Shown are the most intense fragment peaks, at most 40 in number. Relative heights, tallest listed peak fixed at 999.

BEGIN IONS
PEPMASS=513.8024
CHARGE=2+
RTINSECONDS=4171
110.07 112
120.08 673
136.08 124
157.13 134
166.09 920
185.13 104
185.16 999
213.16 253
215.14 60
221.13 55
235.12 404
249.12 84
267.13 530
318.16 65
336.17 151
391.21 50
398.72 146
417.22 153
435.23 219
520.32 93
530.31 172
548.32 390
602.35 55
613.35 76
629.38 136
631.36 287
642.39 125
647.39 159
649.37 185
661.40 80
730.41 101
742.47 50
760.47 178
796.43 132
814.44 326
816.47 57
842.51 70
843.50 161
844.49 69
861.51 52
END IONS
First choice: LVPHTVLTF
Certainty: 0.99
PTMs: none
Molecular formula: C50H79N11O12
Calculated mass: 1025.5910 Da
Error: -0.7 ppm
Share of listed intensity explained: 81%
Protein match: Mitochondrial dicarboxylate carrier (Slc25a10, O89035)
Taxon: Rattus norvegicus
Measured neutral mass: 1025.590 Da
Termini: one end was not made by the enzyme
Residues the ladder does not order: L1-V2, P3-T5
Fragment ions: 185.16 is a2, 166.09 is y1, 120.08 is F immonium, 267.13 is y2, 235.12 is internal PH, 548.32 is b5, 814.44 is y7, 213.16 is b2, 435.23 is internal VPHT, 649.37 is internal PHTVLT, 760.47 is b7, 530.31 is b5-H2O, 843.50 is b8-H2O, 647.39 is b6, 336.17 is internal PHT, 398.72 is y7-H2O++, 629.38 is b6-H2O, 796.43 is y7-H2O, 110.07 is H immonium, 520.32 is a5, 249.12 is y2-H2O, 318.16 is internal PHT-H2O, 215.14 is internal LT, 861.51 is b8, 742.47 is b7-H2O

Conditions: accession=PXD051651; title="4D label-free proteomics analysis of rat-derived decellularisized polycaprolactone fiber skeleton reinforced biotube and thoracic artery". Origin (species): Rattus norvegicus. The sample: material: decellularized polycaprolactone fiber reinforced biotube. Protease: trypsin. Fragmentation by HCD; spectra measured on Orbitrap Fusion.